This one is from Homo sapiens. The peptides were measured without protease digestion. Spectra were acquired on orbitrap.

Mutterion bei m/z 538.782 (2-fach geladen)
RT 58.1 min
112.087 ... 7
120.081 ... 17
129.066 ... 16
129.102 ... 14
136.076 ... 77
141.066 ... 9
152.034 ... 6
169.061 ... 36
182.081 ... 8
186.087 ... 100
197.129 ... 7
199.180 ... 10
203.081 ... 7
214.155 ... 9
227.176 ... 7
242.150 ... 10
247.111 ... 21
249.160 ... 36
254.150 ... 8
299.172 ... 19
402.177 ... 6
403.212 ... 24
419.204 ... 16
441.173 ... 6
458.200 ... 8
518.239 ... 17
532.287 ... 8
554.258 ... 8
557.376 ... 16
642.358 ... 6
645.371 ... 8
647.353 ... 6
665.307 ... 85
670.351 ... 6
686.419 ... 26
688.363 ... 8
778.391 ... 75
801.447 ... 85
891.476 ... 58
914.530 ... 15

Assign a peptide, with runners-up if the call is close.
1. GQLLFDRPM (almost certain, 99%)

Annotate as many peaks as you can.
b2 at 186.087, y5 at 665.307, y6 at 778.391, y7 at 891.476, b2-NH3 at 169.061, y3 at 403.212, y2 at 247.111, b3 at 299.172, Imm-F at 120.081, y4 at 518.239, int(FDR) at 419.204, int(LL-CO) at 199.180, int(QL) at 242.150, int(QL-CO) at 214.155, int(LFDR) at 532.287, int(LL) at 227.176, Imm-R-NH3 at 112.087